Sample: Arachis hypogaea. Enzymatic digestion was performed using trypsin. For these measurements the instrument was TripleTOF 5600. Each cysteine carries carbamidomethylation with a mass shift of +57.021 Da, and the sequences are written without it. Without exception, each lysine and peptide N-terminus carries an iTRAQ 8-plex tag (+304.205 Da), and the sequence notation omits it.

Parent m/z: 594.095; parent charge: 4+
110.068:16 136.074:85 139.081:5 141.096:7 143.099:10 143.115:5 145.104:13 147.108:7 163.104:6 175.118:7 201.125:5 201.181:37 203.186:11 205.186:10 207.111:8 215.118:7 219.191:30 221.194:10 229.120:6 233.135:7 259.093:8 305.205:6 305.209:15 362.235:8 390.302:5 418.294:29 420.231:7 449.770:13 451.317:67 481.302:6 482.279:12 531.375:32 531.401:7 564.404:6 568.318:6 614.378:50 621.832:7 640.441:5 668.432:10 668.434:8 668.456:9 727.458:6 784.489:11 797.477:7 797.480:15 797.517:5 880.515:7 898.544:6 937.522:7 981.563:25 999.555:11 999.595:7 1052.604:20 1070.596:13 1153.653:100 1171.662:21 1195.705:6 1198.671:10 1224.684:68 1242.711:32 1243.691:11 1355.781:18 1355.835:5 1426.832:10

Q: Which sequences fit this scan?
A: LLHETTATALAYGIYK (99%)

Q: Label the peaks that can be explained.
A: [(1153.653, "b8-18"), (136.074, "immonium Y"), (1224.684, "b9-18"), (451.317, "y1"), (614.378, "y2"), (531.375, "b2"), (1242.711, "b9"), (418.294, "b1"), (981.563, "b6-18"), (1171.662, "b8"), (1052.604, "b7-18"), (1355.781, "b10"), (797.480, "b4"), (449.770, "b5^2+"), (1070.596, "b7"), (784.489, "y4"), (1426.832, "b11"), (668.434, "b3"), (880.515, "b14^2+"), (999.595, "b6"), (727.458, "y3"), (898.544, "b5"), (640.441, "a3"), (390.302, "a1")]